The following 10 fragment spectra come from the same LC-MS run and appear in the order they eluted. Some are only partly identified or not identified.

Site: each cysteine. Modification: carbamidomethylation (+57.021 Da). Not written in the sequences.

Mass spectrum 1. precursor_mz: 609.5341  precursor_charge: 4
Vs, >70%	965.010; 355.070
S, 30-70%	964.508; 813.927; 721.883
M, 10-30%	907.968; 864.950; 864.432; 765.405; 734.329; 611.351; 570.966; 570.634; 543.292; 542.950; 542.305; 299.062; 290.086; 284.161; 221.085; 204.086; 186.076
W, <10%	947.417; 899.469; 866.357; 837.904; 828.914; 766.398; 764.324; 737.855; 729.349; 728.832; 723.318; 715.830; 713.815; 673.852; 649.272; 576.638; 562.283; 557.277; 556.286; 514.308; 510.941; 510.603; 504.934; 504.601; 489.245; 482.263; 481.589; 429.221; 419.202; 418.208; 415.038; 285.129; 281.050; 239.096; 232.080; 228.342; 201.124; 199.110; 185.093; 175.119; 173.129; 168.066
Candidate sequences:
1. RQSGLYDGQTHQTVTNCAQDR | strong, 90%
Annotated peaks:
| m/z | ion |
|---|---|
| 542.305 | b5 |
| 175.119 | y1 |
| 418.208 | y3 |
| 489.245 | y4 |
| 649.272 | y5 |
| 514.308 | a5 |
| 429.221 | b4 |
| 947.417 | y16^2 |
| 715.830 | y12^2 |

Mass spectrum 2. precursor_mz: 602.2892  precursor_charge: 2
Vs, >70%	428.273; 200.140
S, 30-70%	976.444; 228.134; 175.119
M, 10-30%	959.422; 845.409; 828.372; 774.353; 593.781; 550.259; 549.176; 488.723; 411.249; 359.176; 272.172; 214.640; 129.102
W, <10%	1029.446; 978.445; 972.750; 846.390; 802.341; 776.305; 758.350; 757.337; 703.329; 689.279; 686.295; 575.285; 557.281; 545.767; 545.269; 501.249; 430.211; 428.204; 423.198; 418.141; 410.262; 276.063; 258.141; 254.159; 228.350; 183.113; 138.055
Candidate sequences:
1. NIMAACDPRR | very strong, 99%
Annotated peaks:
| m/z | ion |
|---|---|
| 200.140 | a2 |
| 428.273 | y3 |
| 228.134 | b2 |
| 175.119 | y1 |
| 976.444 | y8 |
| 845.409 | y7 |
| 959.422 | y8-NH3 |
| 593.781 | precursor-NH3^2 |
| 359.176 | b3 |
| 828.372 | y7-NH3 |
| 488.723 | y8^2 |
| 411.249 | y3-NH3 |
| 410.262 | y3-H2O |
| 757.337 | y6-NH3 |
| 430.211 | b4 |
| 501.249 | b5 |
| 254.159 | internal PR |
| 776.305 | b7 |
| 545.767 | y9^2 iso1 |
| 703.329 | y5 |
| 418.141 | internal AACD |
| 545.269 | y9^2 |
| 276.063 | internal CD |

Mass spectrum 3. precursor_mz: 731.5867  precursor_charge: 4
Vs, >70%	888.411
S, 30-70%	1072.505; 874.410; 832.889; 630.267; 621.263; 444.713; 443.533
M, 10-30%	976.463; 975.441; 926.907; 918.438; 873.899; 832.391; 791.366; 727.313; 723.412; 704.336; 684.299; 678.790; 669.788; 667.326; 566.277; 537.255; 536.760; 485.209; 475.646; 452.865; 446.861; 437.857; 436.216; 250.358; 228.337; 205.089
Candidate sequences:
1. SNRNPDFHGM[+15.9949]SPPPLTSPSPSGQNTER | strong, 90%
Annotated peaks:
| m/z | ion |
|---|---|
| 888.411 | y8 |
| 444.713 | y8^2 |
| 1072.505 | y10 |
| 630.267 | b11^2 |
| 832.889 | b15^2 iso1 |
| 621.263 | b11-H2O^2 |
| 874.410 | b16-NH3^2 |
| 536.760 | y10^2 |
| 832.391 | b15^2 |
| 975.441 | y9 |
| 791.366 | y7 |
| 669.788 | b12-H2O^2 |
| 727.313 | b13^2 |
| 873.899 | b16-H2O^2 |
| 684.299 | b6 |
| 485.209 | b13^3 |
| 704.336 | y6 |
| 678.790 | b12^2 |
| 452.865 | b12^3 |

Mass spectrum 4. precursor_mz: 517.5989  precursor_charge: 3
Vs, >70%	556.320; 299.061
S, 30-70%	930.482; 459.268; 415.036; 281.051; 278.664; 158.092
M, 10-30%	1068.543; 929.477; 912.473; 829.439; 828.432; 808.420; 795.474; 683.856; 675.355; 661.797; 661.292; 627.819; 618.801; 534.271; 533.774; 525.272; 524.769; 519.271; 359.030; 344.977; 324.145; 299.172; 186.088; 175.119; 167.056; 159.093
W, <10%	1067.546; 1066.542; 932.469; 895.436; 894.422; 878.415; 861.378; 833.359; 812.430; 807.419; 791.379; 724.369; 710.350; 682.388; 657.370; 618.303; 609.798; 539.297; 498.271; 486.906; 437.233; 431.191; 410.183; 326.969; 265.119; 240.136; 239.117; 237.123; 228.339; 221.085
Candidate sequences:
1. NALWHTGNTPGQVR | very strong, 99%
Annotated peaks:
| m/z | ion |
|---|---|
| 556.320 | y5 |
| 158.092 | a2 |
| 459.268 | y4 |
| 278.664 | y5^2 |
| 929.477 | y9 |
| 186.088 | b2 |
| 175.119 | y1 |
| 159.093 | immonium W |
| 524.769 | y10-H2O^2 |
| 533.774 | y10^2 |
| 828.432 | y8 |
| 299.172 | b3 |
| 618.303 | y11-NH3^2 |
| 437.233 | internal LWH |
| 657.370 | y6 |
| 539.297 | y5-NH3 |
| 894.422 | b8 |
| 1066.542 | y10 |

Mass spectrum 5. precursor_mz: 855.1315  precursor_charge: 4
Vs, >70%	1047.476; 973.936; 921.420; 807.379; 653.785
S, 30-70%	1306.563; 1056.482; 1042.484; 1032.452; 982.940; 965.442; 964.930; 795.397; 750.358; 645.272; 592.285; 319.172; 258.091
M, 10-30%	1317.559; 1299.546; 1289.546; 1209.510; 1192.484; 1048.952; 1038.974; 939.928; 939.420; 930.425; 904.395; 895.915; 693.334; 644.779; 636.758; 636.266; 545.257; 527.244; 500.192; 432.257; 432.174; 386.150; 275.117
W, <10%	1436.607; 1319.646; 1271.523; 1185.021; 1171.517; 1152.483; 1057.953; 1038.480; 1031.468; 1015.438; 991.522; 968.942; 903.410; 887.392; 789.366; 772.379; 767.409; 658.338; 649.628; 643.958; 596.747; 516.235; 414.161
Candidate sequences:
1. NTDTIIHPVAQEHSSCSSFPCQNGGTCISGR | very strong, 99%
Annotated peaks:
| m/z | ion |
|---|---|
| 921.420 | y9 |
| 807.379 | y8 |
| 973.936 | b18-H2O^2 |
| 1047.476 | b19-H2O^2 |
| 653.785 | y12^2 |
| 645.272 | y12-NH3^2 |
| 1056.482 | b19^2 |
| 319.172 | y3 |
| 750.358 | y7 |
| 1032.452 | y10-NH3 |
| 258.091 | internal PC |
| 982.940 | b18^2 |
| 1306.563 | y12 |
| 795.397 | b7 |
| 592.285 | y5 |
| 386.150 | internal PCQ |
| 1209.510 | y11 |
| 1289.546 | y12-NH3 |
| 693.334 | y6 |
| 904.395 | y9-NH3 |
| 432.257 | y4 |
| 527.244 | b5-H2O |
| 1192.484 | y11-NH3 |
| 432.174 | b4 |
| 939.928 | b17^2 iso1 |
| 895.915 | b16^2 |
| 545.257 | b5 |
| 500.192 | internal PCQN |
| 930.425 | b17-H2O^2 |
| 644.779 | y12-H2O^2 |
| 939.420 | b17^2 |
| 658.338 | b6 |
| 516.235 | y10-H2O^2 |
| 414.161 | b4-H2O |
| 767.409 | a7 |
| 887.392 | b16-NH3^2 |
| 772.379 | b14^2 |
| 1436.607 | y13-NH3 |
| 991.522 | b9 |
| 1319.646 | b12 |
| 596.747 | y11-NH3^2 |
| 903.410 | y9-H2O |
| 1185.021 | b21^2 |
| 1031.468 | y10-H2O |
| 789.366 | y8-H2O |

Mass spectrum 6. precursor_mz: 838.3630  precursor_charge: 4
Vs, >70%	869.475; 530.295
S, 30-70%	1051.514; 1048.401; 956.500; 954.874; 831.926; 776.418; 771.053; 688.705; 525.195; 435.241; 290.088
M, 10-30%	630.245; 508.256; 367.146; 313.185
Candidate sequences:
1. HEEEPQESSPGCHQM[+15.9949]EWQTASPELPGTAGK | weak, 55%
Annotated peaks:
| m/z | ion |
|---|---|
| 530.295 | y6 |
| 869.475 | y9 |
| 956.500 | y10 |
| 435.241 | y9^2 |
| 525.195 | b4 |
| 367.146 | b6-NH3^2 |
| 313.185 | y7-H2O^2 |

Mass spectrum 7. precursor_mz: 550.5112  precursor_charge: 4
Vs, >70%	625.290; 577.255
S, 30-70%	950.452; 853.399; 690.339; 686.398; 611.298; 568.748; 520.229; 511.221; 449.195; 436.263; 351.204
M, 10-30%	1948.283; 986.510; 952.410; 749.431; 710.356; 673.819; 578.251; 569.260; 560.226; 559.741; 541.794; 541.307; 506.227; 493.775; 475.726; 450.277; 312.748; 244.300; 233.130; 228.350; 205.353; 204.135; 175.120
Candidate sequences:
1. FEACHHAVSPLPYLQNCR | very strong, 99%
Annotated peaks:
| m/z | ion |
|---|---|
| 577.255 | y4 |
| 625.290 | b11^2 |
| 690.339 | y5 |
| 511.221 | b9-H2O^2 |
| 950.452 | y7 |
| 853.399 | y6 |
| 520.229 | b9^2 |
| 568.748 | b10^2 |
| 449.195 | y3 |
| 560.226 | y4-NH3 |
| 952.410 | b8 |
| 559.741 | b10-H2O^2 |
| 673.819 | b12^2 |
| 475.726 | y7^2 |
| 175.120 | y1 |

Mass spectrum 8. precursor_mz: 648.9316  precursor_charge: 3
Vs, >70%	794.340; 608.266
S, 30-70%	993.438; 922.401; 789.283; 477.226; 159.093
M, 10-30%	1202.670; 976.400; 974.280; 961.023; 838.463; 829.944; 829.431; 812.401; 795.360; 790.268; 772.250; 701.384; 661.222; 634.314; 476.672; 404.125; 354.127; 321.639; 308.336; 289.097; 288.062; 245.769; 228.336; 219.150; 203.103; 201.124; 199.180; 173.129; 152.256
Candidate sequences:
1. CQDEQQYAQWMAACR | very strong, 99%
Annotated peaks:
| m/z | ion |
|---|---|
| 794.340 | y6 |
| 608.266 | y5 |
| 477.226 | y4 |
| 922.401 | y7 |
| 159.093 | immonium W |
| 789.283 | b6 |
| 993.438 | y8 |
| 661.222 | b5 |
| 772.250 | b6-NH3 |
| 289.097 | b2 |
| 404.125 | b3 |
| 976.400 | y8-NH3 |

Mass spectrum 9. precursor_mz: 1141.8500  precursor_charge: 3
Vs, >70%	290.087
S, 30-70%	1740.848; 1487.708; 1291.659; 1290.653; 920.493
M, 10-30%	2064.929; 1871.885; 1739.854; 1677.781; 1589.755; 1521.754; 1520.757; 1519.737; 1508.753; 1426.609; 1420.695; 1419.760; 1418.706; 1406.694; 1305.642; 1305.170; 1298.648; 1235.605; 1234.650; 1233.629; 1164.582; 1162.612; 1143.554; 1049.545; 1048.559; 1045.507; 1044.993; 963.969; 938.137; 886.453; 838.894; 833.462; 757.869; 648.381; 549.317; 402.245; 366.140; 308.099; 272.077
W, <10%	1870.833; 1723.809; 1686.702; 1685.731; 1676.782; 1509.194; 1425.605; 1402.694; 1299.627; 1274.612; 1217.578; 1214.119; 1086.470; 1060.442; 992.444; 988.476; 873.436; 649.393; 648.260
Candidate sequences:
1. LGTDKCDNSSM[+15.9949]SLQMGYTQGANQSGQVFGLGR | moderate, 75%
2. LGTDKCDNSSMSLQM[+15.9949]GYTQGANQSGQVFGLGR | very weak, 10%
The fragments leave the site open.
Annotated peaks (first sequence):
| m/z | ion |
|---|---|
| 1291.659 | y13 iso1 |
| 1290.653 | y13 |
| 920.493 | y9 |
| 402.245 | y4 |
| 549.317 | y5 |
| 1162.612 | y11 |
| 833.462 | y8 |
| 1519.737 | y15 |
| 1418.706 | y14 |
| 648.381 | y6 |
| 1048.559 | y10 |
| 1233.629 | y12 |
| 1739.854 | y17 |
| 1426.609 | b13 iso1 |
| 1060.442 | b10-H2O |
| 648.260 | b12-NH3^2 |
| 1425.605 | b13 |

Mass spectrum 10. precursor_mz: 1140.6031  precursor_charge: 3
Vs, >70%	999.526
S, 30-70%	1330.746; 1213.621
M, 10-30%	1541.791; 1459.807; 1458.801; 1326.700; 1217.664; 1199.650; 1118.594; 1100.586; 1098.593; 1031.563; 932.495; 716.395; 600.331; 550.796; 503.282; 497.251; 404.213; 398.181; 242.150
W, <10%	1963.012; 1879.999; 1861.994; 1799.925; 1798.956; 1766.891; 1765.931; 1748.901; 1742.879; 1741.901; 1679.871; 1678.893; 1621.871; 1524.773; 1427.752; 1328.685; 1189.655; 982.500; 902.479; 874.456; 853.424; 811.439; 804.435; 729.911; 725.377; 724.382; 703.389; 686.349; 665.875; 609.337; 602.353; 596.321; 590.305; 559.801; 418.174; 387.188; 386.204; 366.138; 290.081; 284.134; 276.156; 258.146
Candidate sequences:
1. ANIGPHLTQVSVIQYGSINTIDVPWNVVQEK | very strong, 99%
Annotated peaks:
| m/z | ion |
|---|---|
| 999.526 | y8 |
| 1330.746 | b13 |
| 1213.621 | y10 |
| 1217.664 | b12 |
| 1031.563 | b10 |
| 1098.593 | y9 |
| 1541.791 | y13 |
| 503.282 | y4 |
| 1459.807 | b14 iso1 |
| 1458.801 | b14 |
| 1199.650 | b12-H2O |
| 1100.586 | b11-H2O |
| 497.251 | internal VPWN |
| 1326.700 | y11 |
| 1118.594 | b11 |
| 600.331 | b12-H2O^2 |
| 550.796 | b11-H2O^2 |
| 398.181 | internal PWN |
| 242.150 | internal IQ |
| 716.395 | y6 |
| 932.495 | b9 |
| 404.213 | y3 |
| 1621.871 | b15 |
| 1427.752 | y12 |
| 596.321 | internal PWNVV |
| 703.389 | b7 |
| 1524.773 | y13-NH3 |
| 602.353 | y5 |
| 982.500 | y8-NH3 |
| 387.188 | y3-NH3 |
| 386.204 | y3-H2O |
| 559.801 | b11^2 |
| 804.435 | b8 |
| 729.911 | b14^2 |
| 811.439 | b15^2 |
| 609.337 | b12^2 |
| 902.479 | y7 |
| 1678.893 | b16 |
| 276.156 | y2 |
| 665.875 | b13^2 |
| 1741.901 | y15 |
| 724.382 | internal PWNVVQ |
| 874.456 | b17-H2O^2 |
| 1748.901 | b17-NH3 |
| 590.305 | b6 |
| 1861.994 | b18-NH3 |
| 258.146 | y2-H2O |
| 1765.931 | b17 |

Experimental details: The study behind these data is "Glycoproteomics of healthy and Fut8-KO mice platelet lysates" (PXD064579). Biological source: Mus musculus. The proteins had been digested by trypsin. Instrument: Orbitrap Exploris 480; fragmentation: HCD.